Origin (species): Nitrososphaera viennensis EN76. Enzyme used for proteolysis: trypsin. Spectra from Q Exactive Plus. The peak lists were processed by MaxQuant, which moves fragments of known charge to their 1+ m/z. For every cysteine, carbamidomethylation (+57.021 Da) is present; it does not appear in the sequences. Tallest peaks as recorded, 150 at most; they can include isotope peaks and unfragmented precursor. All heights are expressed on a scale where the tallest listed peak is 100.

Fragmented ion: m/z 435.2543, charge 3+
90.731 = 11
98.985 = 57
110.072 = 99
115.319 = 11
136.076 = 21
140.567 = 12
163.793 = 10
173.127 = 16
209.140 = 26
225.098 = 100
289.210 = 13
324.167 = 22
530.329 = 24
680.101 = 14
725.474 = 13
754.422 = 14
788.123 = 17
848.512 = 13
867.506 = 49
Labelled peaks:
Imm-H 110.072
a(2) 173.127
internal SHV 324.167
y(4) 530.329
y(6) 754.422
y(7) 867.506
First choice: ISHVLSHEILR
Confidence in the match: 0.90
PTMs: none; Elemental formula: C58H98N18O16; Mass error: +0.2 ppm; Matched intensity: 41%; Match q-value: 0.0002; Protein: Uncharacterized protein (NVIE_0426, A0A060HN18); Location: 134-144; Taxon: Nitrososphaera viennensis; Precursor neutral mass: 1302.741 Da; Order taken from the database: I1-V4, S6-H7, E8-R11